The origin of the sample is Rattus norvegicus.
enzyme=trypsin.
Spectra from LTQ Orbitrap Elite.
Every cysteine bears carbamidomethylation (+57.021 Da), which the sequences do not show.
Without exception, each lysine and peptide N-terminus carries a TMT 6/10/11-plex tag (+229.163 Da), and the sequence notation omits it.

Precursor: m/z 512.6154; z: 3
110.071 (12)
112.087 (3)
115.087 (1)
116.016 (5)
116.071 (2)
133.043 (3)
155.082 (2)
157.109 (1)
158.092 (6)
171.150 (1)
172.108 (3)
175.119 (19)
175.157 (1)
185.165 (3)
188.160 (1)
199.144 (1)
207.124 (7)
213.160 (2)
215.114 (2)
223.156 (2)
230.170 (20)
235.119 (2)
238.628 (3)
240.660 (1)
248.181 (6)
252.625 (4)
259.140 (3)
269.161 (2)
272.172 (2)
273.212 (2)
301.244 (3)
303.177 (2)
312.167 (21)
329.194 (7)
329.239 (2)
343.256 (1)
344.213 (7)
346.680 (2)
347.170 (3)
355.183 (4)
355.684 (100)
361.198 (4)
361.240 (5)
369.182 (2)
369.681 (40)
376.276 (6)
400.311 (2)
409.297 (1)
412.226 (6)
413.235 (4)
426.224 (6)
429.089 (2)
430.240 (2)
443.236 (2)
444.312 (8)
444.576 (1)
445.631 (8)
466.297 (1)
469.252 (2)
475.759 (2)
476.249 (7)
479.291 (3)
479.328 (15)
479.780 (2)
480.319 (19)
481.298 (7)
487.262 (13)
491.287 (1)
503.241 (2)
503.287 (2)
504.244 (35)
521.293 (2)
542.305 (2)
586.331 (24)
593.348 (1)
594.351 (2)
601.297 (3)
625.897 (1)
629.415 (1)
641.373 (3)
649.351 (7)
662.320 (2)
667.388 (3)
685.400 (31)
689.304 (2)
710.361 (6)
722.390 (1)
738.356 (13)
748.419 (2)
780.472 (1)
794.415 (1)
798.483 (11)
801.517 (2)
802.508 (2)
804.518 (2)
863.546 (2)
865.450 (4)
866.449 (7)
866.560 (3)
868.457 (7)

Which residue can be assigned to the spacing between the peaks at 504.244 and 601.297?
The gap comes to 97.053. The residue that fits is proline (P), residue mass 97.053.

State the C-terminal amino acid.
Arginine [R].

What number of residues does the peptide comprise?
12 amino acid residues.

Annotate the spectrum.
175.119: y1+; 329.194: y3+; 430.240: y4+; 487.262: y5+; 586.331: y6+; 685.400: y7+; 798.483: y8+; 344.213: b1+; 504.244: b2+; 601.297: b3+; 738.356: b4+; 369.681: b4++; 426.224: b5++; 475.759: b6++; 157.109: y1-H2O+; 158.092: y1-NH3+; 215.114: y2-NH3+; 312.167: y3-NH3+; 412.226: y4-H2O+; 469.252: y5-H2O+; 667.388: y7-H2O+; 780.472: y8-H2O+; 476.249: a2+; 710.361: a4+; 155.082: int. PG; 171.150: int. VV-CO; 185.165: int. IV-CO; 199.144: int. VV; 207.124: int. PH-CO; 213.160: int. IV; 235.119: int. PH; 110.071: H immonium; 112.087: R-NH3 immonium; 133.043: C(cam) immonium; 230.170: cleaved tag

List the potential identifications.
NCPHIVVGTPGR
Probability: 99%
Runners-up: none

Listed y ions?
y1, y3, y4, y5, y6, y7 and y8.

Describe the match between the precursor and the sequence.
Since the calculated m/z is 512.6153, the error works out to +0.2 ppm.